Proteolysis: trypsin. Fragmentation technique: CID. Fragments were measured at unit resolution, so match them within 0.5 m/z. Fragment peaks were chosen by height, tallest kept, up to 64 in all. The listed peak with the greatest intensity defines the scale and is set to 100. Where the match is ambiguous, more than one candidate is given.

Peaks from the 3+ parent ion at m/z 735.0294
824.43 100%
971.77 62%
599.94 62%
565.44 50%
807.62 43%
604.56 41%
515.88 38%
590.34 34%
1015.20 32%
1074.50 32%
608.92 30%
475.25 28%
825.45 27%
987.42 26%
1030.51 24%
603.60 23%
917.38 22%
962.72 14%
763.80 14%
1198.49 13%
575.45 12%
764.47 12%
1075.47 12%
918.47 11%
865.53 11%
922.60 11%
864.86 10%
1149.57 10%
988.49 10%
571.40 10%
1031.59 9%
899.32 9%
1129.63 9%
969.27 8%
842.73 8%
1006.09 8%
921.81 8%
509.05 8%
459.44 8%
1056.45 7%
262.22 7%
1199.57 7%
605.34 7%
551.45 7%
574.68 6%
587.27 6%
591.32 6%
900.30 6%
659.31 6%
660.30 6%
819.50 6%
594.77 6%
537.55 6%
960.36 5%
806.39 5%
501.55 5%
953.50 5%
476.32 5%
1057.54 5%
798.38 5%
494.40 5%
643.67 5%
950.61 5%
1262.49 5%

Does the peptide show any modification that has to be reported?
None to report.

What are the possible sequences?
EHPEDIPVLVSYFSDNVSR
Match probability: 99%

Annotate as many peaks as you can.
* 262.22 = y2+
* 459.44 = b8++
* 475.25 = y4+
* 476.32 = y4+ isotope
* 494.40 = y8++
* 515.88 = b9++
* 565.44 = b10++
* 587.27 = y10++
* 590.34 = y5+
* 591.32 = y5+ isotope
* 599.94 = b11-H2O++
* 608.92 = b11++
* 659.31 = y6-H2O+
* 763.80 = b13++
* 806.39 = y7-H2O+
* 807.62 = b14++
* 824.43 = y7+
* 825.45 = y7+ isotope
* 864.86 = b15++
* 899.32 = b8-H2O+
* 900.30 = b8-H2O+ isotope
* 917.38 = b8+
* 918.47 = b8+ isotope
* 962.72 = b17-H2O++
* 969.27 = y17++
* 971.77 = b17++
* 987.42 = y8+
* 988.49 = y8+ isotope
* 1006.09 = b18-H2O++
* 1015.20 = b18++
* 1030.51 = b9+
* 1031.59 = b9+ isotope
* 1056.45 = y9-H2O+
* 1057.54 = y9-H2O+ isotope
* 1074.50 = y9+
* 1075.47 = y9+ isotope
* 1129.63 = b10+

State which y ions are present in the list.
y2, y4, y5, y7, y8, y9, y10 and y17.